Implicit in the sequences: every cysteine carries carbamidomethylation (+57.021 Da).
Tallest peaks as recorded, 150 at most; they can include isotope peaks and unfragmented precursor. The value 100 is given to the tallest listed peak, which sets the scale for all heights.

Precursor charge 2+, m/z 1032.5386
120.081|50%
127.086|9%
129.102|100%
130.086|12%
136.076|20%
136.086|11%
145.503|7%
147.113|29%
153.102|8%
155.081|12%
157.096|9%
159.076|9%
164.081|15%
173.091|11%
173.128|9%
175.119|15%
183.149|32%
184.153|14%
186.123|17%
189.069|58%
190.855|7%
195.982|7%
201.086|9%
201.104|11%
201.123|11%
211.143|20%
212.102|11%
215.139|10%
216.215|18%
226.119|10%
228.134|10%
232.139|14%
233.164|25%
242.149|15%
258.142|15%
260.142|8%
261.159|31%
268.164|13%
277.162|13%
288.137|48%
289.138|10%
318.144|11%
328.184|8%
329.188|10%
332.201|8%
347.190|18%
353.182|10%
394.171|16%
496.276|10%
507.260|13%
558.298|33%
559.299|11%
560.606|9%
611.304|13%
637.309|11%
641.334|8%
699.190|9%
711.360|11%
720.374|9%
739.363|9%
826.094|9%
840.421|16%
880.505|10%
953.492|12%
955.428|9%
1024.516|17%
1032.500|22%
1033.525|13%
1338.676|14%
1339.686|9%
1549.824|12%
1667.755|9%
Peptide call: MGVLDPLGSGIALTQDSYVK (prob. 0.99)
Mods: none
Elemental formula: C91H150N22O30S
Calculated monoisotopic mass: 2063.0609 Da
Backbone bonds with an ion: 11 of 19
From protein: High-affinity zinc uptake system protein ZnuA (znuA, B4EVT9)
Fragment ions: y1-H2O (129.102) | y1-NH3 (130.086) | immonium Y (136.076) | y1 (147.113) | b2 (189.069) | GIA internal (242.149) | a3 (260.142) | PLG internal (268.164) | b3 (288.137) | b3 iso1 (289.138) | VLD internal (328.184) | y4 (496.276) | y5 (611.304) | y12++ (641.334) | y6 (739.363) | y7 (840.421) | y8 (953.492) | y9 (1024.516) | y13 (1338.676) | y13 iso1 (1339.686)

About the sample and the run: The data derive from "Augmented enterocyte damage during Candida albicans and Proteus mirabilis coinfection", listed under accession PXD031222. Organisms in this study: Candida albicans and Proteus mirabilis HI4320. Sample conditions: strain: HI4320; medium: KBM cell culture medium; treatment: none (unconditioned medium); time: 5 h. Proteins were digested with trypsin. Source instrument: Q Exactive HF.